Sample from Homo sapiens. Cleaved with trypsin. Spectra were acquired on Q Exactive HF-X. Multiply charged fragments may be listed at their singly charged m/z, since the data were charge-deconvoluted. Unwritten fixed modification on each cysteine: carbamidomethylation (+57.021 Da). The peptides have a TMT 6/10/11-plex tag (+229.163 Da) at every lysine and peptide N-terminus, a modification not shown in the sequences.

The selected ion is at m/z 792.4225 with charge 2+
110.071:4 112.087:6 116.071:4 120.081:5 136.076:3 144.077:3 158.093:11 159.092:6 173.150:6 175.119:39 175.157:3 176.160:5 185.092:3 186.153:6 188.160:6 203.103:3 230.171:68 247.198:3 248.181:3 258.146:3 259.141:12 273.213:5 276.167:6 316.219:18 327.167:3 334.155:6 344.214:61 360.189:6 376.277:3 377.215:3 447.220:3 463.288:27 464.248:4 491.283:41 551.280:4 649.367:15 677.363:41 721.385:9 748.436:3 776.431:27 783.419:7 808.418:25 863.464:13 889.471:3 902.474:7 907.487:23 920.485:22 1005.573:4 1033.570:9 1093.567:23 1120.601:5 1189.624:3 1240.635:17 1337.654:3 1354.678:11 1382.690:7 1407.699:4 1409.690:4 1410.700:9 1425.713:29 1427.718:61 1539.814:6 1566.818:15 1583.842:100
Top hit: NFWVSGLSSTTR (confidence 0.99)
PTMs: only the fixed ones
Chemical formula: C68[13C]4H111N18[15N]O21
Intensity explained: 77%
Protein match: Scaffold attachment factor B1 (SAFB, Q15424)
Peak labels: 112.09 is R-NH3 immonium | 120.08 is F immonium | 158.09 is y1-NH3 | 159.09 is W immonium | 175.12 is y1 | 185.09 is internal TT-H2O | 203.10 is internal TT | 230.17 is whole tag | 258.15 is internal SGL | 259.14 is y2-NH3 | 276.17 is y2 | 316.22 is a1 | 334.16 is internal FW | 344.21 is b1 | 360.19 is y3-NH3 | 377.22 is y3 | 447.22 is y4-NH3 | 463.29 is a2 | 464.25 is y4 | 491.28 is b2 | 551.28 is y5 | 649.37 is a3 | 677.36 is b3 | 721.39 is y7 | 748.44 is a4 | 776.43 is b4 | 783.42 is parent-H2O++ | 808.42 is y8 | 863.46 is b5 | 889.47 is y9-H2O | 902.47 is b6-H2O | 907.49 is y9 | 920.49 is b6 | 1005.57 is a7 | 1033.57 is b7 | 1093.57 is y10 | 1120.60 is b8 | 1189.62 is b9-H2O | 1240.64 is y11 | 1583.84 is parent